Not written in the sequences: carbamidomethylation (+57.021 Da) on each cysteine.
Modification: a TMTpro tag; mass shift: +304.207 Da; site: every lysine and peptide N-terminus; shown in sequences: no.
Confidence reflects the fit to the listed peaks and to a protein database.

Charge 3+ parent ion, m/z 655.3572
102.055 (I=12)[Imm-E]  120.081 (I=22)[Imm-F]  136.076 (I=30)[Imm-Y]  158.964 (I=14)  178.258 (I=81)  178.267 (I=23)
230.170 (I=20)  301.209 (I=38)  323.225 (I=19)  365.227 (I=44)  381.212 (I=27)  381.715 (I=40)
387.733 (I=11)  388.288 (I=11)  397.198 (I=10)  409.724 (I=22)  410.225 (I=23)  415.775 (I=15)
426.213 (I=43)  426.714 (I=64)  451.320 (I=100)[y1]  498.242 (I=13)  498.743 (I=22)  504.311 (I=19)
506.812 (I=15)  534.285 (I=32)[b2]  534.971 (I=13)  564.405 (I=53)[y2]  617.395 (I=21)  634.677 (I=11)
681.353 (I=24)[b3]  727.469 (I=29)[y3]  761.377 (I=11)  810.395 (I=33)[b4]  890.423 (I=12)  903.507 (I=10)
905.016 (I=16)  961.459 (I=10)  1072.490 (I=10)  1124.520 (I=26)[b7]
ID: NDFEQGELYLK (confidence 0.99)
Mods: only the fixed ones
Precursor mass error: -2.6 ppm
Explained intensity: 34%
From protein: Serine beta-lactamase-like protein LACTB, mitochondrial (Lactb, Q9EP89)
Organism: Mus musculus
Measured neutral mass: 1963.050 Da

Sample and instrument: Species sampled: Mus musculus. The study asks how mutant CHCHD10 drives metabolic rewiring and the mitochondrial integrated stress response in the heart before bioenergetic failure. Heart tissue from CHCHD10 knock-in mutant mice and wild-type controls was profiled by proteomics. Experimental condition: material: heart. Digest: trypsin. Run on Orbitrap Fusion Lumos, fragmented with HCD.